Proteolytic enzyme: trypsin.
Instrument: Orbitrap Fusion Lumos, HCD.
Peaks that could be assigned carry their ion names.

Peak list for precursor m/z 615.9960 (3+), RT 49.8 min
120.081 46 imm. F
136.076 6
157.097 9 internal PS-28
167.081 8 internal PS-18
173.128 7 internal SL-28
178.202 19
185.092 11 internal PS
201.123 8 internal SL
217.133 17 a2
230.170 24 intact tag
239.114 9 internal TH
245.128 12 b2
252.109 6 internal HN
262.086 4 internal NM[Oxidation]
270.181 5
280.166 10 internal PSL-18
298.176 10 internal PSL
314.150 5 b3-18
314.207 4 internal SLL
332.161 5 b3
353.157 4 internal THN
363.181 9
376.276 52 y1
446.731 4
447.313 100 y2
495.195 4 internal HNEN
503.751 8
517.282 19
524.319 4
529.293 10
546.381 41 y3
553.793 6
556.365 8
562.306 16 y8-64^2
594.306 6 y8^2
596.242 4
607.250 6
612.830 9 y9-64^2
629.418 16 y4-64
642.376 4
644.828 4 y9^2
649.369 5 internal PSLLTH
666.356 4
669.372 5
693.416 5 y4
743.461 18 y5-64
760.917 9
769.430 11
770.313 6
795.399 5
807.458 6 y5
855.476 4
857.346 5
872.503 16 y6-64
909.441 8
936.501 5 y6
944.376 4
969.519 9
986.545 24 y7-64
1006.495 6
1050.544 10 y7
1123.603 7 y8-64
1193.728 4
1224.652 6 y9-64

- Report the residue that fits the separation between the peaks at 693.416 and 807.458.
  The spacing of 114.042 matches asparagine (N), whose residue mass is 114.043.

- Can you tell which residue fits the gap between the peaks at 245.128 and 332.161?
  gap=87.033; residue=serine (S); residue mass=87.032

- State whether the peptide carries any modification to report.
  Yes, record oxidation on M11 and a TMT 6/10/11-plex tag on K14.

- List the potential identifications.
  FPSLLTHNENM[Oxidation]VAK[TMT6plex]
Est. probability: 0.99
Not ruled out: n/a

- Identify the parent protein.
  Large ribosomal subunit protein uL1 (Rpl10a, P53026), residues 134 to 147.

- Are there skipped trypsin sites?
  Zero.